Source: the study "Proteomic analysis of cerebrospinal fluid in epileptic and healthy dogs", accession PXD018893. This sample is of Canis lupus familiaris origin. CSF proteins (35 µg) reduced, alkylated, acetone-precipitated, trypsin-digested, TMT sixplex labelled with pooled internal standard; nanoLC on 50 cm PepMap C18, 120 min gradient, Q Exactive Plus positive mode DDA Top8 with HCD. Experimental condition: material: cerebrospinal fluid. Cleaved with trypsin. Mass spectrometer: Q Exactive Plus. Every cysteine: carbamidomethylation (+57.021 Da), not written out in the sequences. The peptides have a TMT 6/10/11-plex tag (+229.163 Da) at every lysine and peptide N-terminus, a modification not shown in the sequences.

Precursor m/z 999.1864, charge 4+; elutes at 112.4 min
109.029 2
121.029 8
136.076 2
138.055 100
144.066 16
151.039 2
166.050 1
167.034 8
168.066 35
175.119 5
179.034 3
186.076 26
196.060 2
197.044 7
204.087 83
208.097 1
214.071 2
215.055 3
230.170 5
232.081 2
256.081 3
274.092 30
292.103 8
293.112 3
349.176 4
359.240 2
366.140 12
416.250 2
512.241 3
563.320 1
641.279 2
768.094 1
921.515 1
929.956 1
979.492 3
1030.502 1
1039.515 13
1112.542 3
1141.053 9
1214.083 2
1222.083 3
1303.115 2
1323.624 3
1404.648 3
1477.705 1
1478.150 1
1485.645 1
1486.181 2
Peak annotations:
175.119 → y1+ +R
416.250 → b1+ +W
563.320 → b2+ +F
921.515 → b6+
138.055 → HexNAc fragment oxonium
144.066 → HexNAc fragment oxonium
168.066 → HexNAc-2H2O oxonium
186.076 → HexNAc-H2O oxonium
204.087 → HexNAc oxonium
366.140 → HexHexNAc oxonium
1039.515 → Y1++
1112.542 → Y1+Fuc++
1141.053 → Y2++
1214.083 → Y2+Fuc++
1222.083 → Y3++
1303.115 → Y4++
230.170 → whole tag
Matches:
1. WFTSGLASNSSWFR with an N-glycan of about 2118 Da, composition not settled, taking the precursor as the M+1 isotope peak [highly likely]
Observed mass: 3992.716 Da